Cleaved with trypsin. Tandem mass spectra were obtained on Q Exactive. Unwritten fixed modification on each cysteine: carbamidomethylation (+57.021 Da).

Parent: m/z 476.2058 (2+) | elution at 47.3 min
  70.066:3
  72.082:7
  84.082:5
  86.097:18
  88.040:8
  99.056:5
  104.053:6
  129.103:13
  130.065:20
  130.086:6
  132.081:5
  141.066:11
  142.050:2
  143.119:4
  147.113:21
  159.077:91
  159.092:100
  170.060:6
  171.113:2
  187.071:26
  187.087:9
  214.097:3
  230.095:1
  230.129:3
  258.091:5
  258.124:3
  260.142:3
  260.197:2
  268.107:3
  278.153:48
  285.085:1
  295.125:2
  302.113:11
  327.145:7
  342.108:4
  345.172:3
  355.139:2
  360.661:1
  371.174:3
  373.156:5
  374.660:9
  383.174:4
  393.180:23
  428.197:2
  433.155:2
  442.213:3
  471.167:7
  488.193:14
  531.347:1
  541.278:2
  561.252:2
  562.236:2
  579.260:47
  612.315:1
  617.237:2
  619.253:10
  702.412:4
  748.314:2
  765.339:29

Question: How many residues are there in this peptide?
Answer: Residues: 7.

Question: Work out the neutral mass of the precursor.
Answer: (m/z − 1.00728) × 2 = 950.397 Da.

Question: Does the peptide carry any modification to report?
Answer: No reportable modification.

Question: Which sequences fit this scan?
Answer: DAWWDMK (secure, 99%)

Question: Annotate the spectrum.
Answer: [(159.092, "Imm-W"), (159.077, "a2"), (278.153, "y2"), (579.260, "y4"), (765.339, "y5"), (187.071, "b2"), (393.180, "y3"), (147.113, "y1"), (488.193, "WWD internal"), (129.103, "y1-H2O"), (302.113, "WD internal"), (374.660, "y5-NH3++"), (88.040, "a1"), (130.086, "y1-NH3"), (104.053, "Imm-M"), (84.082, "Imm-K-NH3"), (383.174, "y5++"), (258.124, "AW internal"), (230.129, "AW-CO internal"), (260.142, "y2-H2O"), (562.236, "y4-NH3"), (433.155, "WDM internal"), (748.314, "y5-NH3"), (561.252, "y4-H2O"), (355.139, "b3-H2O")]

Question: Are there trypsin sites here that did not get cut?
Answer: There are none.